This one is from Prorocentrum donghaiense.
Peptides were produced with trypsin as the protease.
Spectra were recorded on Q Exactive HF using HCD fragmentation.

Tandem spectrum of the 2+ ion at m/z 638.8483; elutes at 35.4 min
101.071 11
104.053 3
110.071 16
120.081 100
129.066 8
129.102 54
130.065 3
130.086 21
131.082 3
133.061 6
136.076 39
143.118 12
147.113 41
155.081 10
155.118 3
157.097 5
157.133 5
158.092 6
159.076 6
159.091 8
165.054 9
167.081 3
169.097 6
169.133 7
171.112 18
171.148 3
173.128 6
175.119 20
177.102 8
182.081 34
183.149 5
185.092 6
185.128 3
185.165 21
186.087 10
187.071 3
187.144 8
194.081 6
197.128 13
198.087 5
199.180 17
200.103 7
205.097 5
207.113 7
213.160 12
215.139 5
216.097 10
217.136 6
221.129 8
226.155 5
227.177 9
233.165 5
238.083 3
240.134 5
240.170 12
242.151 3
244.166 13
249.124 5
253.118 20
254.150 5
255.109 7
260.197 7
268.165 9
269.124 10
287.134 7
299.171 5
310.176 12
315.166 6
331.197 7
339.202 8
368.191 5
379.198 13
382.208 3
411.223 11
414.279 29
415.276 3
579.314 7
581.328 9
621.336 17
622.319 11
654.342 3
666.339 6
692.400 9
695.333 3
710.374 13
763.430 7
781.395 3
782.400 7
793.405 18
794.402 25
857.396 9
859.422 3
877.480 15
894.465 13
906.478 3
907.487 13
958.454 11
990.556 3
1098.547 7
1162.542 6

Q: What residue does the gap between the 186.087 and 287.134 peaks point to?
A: Spacing 101.047 -> threonine (T), residue mass 101.048.

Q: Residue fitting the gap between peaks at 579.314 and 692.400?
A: The gap comes to 113.086. The residue that fits is leucine or isoleucine (L/I), residue mass 113.084.

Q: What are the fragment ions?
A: 147.113 = y(1) | 244.166 = y(2) | 331.197 = y(3) | 579.314 = y(5) | 692.400 = y(6) | 763.430 = y(7) | 877.480 = y(8) | 990.556 = y(9) | 129.066 = b(2) | 186.087 = b(3) | 287.134 = b(4) | 129.102 = y(1)-H2O | 130.086 = y(1)-NH3 | 226.155 = y(2)-H2O | 269.124 = b(4)-H2O | 382.208 = b(5)-H2O | 782.400 = b(9)-NH3 | 101.071 = a(2) | 158.092 = a(3) | 198.087 = internal-GGT-H2O | 216.097 = internal-GGT | 299.171 = internal-INA | 120.081 = imm(F)

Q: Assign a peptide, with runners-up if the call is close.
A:
1. AGGTINALTFSPK, probability 99%

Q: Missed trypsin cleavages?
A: None present.

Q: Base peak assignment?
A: m/z: 120.081 | Ion: imm(F) | Description: the immonium ion of phenylalanine

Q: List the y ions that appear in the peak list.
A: y1, y2, y3, y5, y6, y7, y8 and y9.